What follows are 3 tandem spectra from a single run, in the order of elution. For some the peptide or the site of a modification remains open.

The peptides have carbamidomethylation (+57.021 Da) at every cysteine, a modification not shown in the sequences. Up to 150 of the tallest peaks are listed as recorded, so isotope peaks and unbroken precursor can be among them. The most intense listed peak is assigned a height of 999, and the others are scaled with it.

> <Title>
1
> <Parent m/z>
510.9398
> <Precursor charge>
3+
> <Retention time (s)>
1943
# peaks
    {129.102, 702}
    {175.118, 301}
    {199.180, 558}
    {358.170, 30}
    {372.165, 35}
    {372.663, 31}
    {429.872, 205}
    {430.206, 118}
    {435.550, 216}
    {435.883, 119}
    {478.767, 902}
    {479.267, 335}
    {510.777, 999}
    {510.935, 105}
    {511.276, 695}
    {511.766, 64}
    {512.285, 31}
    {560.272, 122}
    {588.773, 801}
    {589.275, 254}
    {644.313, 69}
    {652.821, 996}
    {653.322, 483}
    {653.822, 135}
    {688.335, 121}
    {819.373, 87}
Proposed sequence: LIKGGDKMQQQER
P(correct): 50%
Next best: LLKGGDKMQQQER [50%]
The sequence fits with Ile and with Leu.
Ions assigned (first sequence): y1 +R = 175.118; y4 +QQE = 560.272; y5 +Q = 688.335; y6 +M = 819.373; y10++ = 588.773; y11++ +K = 652.821; y11+++ = 435.550; y11-NH3++ = 644.313; a2 = 199.180; parent+++ = 510.935; internal-KGGD = 358.170; y11+++ isotope = 435.883; y10++ isotope = 589.275; y11++ isotope = 653.322; y11++ 2nd isotope = 653.822

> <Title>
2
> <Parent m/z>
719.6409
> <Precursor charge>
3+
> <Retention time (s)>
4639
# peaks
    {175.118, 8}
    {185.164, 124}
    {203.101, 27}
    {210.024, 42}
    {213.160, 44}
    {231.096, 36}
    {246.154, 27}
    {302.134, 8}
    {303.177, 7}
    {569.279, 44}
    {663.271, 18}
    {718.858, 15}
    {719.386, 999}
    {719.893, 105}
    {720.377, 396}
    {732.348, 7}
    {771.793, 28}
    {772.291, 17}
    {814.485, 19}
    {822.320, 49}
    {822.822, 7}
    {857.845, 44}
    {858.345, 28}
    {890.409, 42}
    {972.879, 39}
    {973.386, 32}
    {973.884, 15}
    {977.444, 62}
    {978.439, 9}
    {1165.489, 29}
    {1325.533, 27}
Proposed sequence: LVTEATGCCGMSGTYGHEAR
P(correct): 99%
PTMs: only the fixed ones | Precursor error: -3.5 ppm | Share of listed intensity explained: 33% | Bond coverage: 12 of 19 | From protein: D-2-hydroxyglutarate dehydrogenase (ydiJ, Q88EH0) | Residues the ladder does not order: L1-V2, T3-E4, G7-C8, G10-M11, G13-T14, G16-E18
Ions assigned: y1 +R = 175.118; y2 +A = 246.154; y5 +GHE = 569.279; y6 +Y = 732.348; y8 +GT = 890.409; y9 +S = 977.444; y11 +GM = 1165.489; y12 +C = 1325.533; y12++ = 663.271; y14++ +GC = 771.793; y15++ +T = 822.320; y16++ +A = 857.845; y18++ +TE = 972.879; b2 +LV = 213.160; a2 = 185.164; internal-TE-CO = 203.101; internal-TE = 231.096; internal-TEA = 302.134; y14++ isotope = 772.291; y15++ isotope = 822.822; y16++ isotope = 858.345; y18++ isotope = 973.386; y18++ 2nd isotope = 973.884; y9 isotope = 978.439

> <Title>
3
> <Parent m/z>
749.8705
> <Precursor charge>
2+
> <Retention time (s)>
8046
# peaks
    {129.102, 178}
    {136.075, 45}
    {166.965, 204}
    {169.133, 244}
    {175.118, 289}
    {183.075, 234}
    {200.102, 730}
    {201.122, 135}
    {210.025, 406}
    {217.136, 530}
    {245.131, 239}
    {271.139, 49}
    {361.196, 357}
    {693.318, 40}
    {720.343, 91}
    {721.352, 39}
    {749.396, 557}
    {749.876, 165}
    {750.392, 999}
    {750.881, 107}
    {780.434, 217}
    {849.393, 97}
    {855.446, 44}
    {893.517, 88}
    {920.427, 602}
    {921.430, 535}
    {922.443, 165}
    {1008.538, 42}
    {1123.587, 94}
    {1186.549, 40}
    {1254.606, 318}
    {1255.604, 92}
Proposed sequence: IMMDDLGYGISKR
P(correct): 85%
Next best: LMMDDLGYGISKR [10%]
The sequence fits with Ile and with Leu.
PTMs: none | Precursor error: -3.7 ppm | Share of listed intensity explained: 24% | Bond coverage: 6 of 12 | From protein: Dual-specificity RNA methyltransferase RlmN (rlmN, Q88PK0) | Residues the ladder does not order: M3-D4, G7-K12
Ions assigned (first sequence): y1 +R = 175.118; y7 = 780.434; y8 +L = 893.517; y9 +D = 1008.538; y11 +MD = 1254.606; y12++ +M = 693.318; b2 +IM = 245.131; a2 = 217.136; imm Y = 136.075; y11 isotope = 1255.604

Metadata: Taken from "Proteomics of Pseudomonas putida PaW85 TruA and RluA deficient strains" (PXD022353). Biological source: Pseudomonas putida KT2440. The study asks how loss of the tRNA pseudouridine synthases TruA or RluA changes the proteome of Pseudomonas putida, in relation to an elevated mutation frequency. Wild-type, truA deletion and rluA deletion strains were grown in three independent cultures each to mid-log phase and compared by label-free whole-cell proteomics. Sample details: strain: PaW85 (KT2440 isogenic); material: whole cells; genotype: truA deletion; medium: M9 glucose + casamino acids; time: mid-log phase. Digest: trypsin. Analysis was carried out on LTQ Orbitrap XL.